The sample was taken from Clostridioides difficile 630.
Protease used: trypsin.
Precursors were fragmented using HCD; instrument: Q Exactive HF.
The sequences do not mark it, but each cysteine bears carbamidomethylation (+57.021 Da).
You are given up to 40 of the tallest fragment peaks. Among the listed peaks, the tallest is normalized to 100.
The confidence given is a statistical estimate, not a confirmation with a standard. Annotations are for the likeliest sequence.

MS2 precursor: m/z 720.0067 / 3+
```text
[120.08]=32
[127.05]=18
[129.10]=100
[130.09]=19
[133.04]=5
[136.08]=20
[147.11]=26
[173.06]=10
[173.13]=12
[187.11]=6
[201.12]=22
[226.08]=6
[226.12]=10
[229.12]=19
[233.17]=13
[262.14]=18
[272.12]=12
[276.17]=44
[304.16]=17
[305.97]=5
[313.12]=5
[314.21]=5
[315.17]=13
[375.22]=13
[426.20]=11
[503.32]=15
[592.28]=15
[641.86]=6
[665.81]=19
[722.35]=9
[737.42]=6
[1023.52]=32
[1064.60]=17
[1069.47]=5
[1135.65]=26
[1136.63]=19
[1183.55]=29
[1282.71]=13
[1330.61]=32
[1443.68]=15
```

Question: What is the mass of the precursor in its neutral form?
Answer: By the relation M = (m/z − 1.00728) × 3, M is 2156.998 Da.

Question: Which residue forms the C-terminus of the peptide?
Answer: Lysine, i.e. K.

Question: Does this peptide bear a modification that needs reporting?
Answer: None to report.

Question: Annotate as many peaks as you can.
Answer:
y1 +K 147.11
y2 +D 262.14
y4 +KI 503.32
y6 +AY 737.42
y9 +GND 1023.52
y10 +C 1183.55
y10++ 592.28
y11 +F 1330.61
y11++ 665.81
y12 +L 1443.68
y12++ 722.35
b2 +GD 173.06
b3 +V 272.12
y1-H2O 129.10
y1-NH3 130.09
SL-CO internal 173.13
SL internal 201.12
VE internal 229.12
SLL internal 314.21
NSL internal 315.17
F immonium 120.08
C(cam) immonium 133.04
Y immonium 136.08

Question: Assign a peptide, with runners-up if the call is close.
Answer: GDVENSLLFCGNDAYKIDK [0.99]

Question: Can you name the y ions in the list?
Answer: y1, y2, y4, y6, y9, y10, y11 and y12.

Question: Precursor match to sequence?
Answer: With a calculated m/z of 720.0089, the error comes to -3.0 ppm.

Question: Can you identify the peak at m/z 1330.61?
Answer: m/z 1330.61 is identified as y11, representing the last 11 residues (FCGNDAYKIDK), charge 1+.

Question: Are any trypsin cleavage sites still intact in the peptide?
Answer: No cut occurred after K16, so the count is 1.